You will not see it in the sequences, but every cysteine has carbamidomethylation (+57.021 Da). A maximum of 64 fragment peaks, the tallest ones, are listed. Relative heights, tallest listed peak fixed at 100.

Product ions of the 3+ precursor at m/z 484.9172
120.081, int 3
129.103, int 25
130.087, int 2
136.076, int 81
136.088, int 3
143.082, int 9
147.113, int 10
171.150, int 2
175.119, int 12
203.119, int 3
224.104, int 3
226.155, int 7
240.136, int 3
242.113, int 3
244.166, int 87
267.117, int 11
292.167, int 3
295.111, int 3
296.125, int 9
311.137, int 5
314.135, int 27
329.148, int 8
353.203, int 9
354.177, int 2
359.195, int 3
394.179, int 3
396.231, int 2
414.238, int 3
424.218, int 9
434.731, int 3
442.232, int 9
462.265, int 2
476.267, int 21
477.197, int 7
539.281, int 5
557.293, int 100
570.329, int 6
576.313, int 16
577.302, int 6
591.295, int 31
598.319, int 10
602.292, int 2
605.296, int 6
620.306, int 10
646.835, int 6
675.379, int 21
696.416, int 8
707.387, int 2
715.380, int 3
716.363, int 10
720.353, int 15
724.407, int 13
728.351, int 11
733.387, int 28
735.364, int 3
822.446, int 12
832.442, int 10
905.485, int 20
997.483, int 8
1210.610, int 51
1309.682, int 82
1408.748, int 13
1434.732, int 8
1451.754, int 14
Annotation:
147.113  y1
244.166  y2
359.195  y3
557.293  y5
720.353  y6
292.167  b2
620.306  b6
733.387  b7
605.296  b11²⁺
129.103  y1-H2O
130.087  y1-NH3
226.155  y2-H2O
442.232  y4-H2O
539.281  y5-H2O
602.292  b6-H2O
715.380  b7-H2O
716.363  b7-NH3
224.104  int. PGS-H2O
242.113  int. PGS
296.125  int. PTD-H2O
314.135  int. PTD
329.148  int. PGSS
477.197  int. YPTD
136.076  imm Y
Putative peptide: YKPGSSLYPTDPK (99%)
Elemental formula: C67H101N15O21
Monoisotopic mass: 1451.7296 Da
Error: +0.1 ppm
Explained intensity: 50%
Bonds covered: 7 of 12
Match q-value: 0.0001
Stretches of unproven order: Y1-K2, P3-S6, P9-T10

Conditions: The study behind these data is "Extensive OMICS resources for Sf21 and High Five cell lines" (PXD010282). Organisms in this study: Spodoptera frugiperda and Trichoplusia ni. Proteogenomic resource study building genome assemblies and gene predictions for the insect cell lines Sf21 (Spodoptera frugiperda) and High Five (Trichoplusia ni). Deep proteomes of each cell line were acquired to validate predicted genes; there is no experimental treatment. Experimental condition: strain: High Five; material: cells; extract: tryptic peptides, high pH reversed-phase prefractionated; method: MaxQuant Andromeda peak list, HCD FTMS. Protease for the digest: trypsin. Where isotope peaks gave a fragment's charge, it was converted to its singly charged m/z.